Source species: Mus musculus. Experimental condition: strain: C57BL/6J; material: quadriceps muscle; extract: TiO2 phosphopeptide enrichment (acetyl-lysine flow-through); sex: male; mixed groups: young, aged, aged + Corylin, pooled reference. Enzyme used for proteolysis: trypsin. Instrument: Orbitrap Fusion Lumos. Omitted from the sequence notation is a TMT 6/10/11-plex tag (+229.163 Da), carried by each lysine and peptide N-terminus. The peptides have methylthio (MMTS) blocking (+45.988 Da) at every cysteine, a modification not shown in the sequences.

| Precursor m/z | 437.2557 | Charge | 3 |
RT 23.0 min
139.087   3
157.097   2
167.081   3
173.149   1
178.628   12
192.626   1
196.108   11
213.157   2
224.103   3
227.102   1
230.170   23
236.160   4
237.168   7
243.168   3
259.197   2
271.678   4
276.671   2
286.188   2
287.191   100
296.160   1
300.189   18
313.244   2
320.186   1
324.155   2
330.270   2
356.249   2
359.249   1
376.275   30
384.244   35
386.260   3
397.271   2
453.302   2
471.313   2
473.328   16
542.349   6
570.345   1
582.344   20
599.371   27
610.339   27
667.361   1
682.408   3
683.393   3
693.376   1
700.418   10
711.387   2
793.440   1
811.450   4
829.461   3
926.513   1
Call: GPPETGS[-18.0106]PK (confidence 0.90)
Mods: dehydration on S7 | Calculated mass: 1308.7443 Da | Mass error: +0.7 ppm | Intensity explained: 86% | Cleavages seen: 8 of 8 | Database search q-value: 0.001 | Protein's organism: Mus musculus | Order not fixed by the main ion series: none
Fragment assignments: {"376.275": "y1", "473.328": "y2", "237.168": "y2²⁺", "542.349": "y3", "271.678": "y3²⁺", "599.371": "y4", "300.189": "y4²⁺", "700.418": "y5", "829.461": "y6", "926.513": "y7", "287.191": "b1", "384.244": "b2", "610.339": "b4", "711.387": "b5", "359.249": "y1-NH3", "582.344": "y4-NH3", "682.408": "y5-H2O", "683.393": "y5-NH3", "811.450": "y6-H2O", "693.376": "b5-H2O", "259.197": "a1", "356.249": "a2", "453.302": "a3", "139.087": "internal S[-18.0106]P-CO", "167.081": "internal S[-18.0106]P", "224.103": "internal GS[-18.0106]P", "227.102": "internal PE", "324.155": "internal PPE", "230.170": "whole tag"}